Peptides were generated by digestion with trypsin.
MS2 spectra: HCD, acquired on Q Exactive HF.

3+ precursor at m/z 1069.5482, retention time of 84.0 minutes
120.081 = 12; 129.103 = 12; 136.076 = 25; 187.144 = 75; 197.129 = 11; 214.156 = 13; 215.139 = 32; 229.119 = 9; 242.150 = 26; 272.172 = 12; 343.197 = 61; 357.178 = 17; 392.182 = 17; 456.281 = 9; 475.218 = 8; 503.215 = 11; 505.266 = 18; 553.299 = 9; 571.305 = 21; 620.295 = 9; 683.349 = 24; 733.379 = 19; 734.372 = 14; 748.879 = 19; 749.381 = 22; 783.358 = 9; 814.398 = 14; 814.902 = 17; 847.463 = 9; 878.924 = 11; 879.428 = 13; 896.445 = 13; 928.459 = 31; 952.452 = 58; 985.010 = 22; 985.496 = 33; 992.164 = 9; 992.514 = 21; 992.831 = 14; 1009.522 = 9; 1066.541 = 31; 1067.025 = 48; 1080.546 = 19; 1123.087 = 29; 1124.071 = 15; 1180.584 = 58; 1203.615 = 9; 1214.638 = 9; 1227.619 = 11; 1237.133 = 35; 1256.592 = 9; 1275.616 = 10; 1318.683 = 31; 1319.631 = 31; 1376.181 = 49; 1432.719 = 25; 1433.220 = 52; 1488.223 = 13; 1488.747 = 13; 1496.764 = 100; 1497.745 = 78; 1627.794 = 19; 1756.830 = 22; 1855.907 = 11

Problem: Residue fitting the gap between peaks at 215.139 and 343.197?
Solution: Measured gap 128.058 versus residue mass 128.059: a match to glutamine (Q).

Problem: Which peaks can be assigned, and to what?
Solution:
| m/z | ion |
|---|---|
| 272.17 | y2 +PR |
| 683.35 | y5 +TFY |
| 952.45 | y8 +PGD |
| 1080.55 | y9 +K |
| 1227.62 | y10 +F |
| 1496.76 | y13 +PTA |
| 748.88 | y13++ |
| 1627.79 | y14 +M |
| 814.40 | y14++ |
| 1756.83 | y15 +E |
| 878.92 | y15++ |
| 1855.91 | y16 +V |
| 928.46 | y16++ |
| 985.01 | y17++ +I |
| 1066.54 | y18++ +Y |
| 1123.09 | y19++ +L |
| 1180.58 | y20++ +D |
| 1237.13 | y21++ +I |
| 1376.18 | y23++ +DY |
| 1432.72 | y24++ +L |
| 215.14 | b2 +TL |
| 343.20 | b3 +Q |
| 456.28 | b4 +L |
| 571.31 | b5 +D |
| 734.37 | b6 +Y |
| 847.46 | b7 +I |
| 1488.22 | y25-NH3++ |
| 197.13 | b2-H2O |
| 553.30 | b5-H2O |
| 187.14 | a2 |
| 214.16 | int. LQ-CO |
| 229.12 | int. LD |
| 242.15 | int. LQ |
| 357.18 | int. QLD |
| 392.18 | int. LDY |
| 505.27 | int. LDYI |
| 120.08 | imm. F |
| 136.08 | imm. Y |
| 749.38 | y13++ M+1 |
| 814.90 | y14++ M+1 |
| 879.43 | y15++ M+1 |
| 1433.22 | y24++ M+1 |

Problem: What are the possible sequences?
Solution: TLQLDYIDLYIVEMPTAFKPGDTFYPR - secure

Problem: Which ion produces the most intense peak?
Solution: Peak at m/z 1496.764, assigned y13: the last 13 residues (PTAFKPGDTFYPR), charge 1+.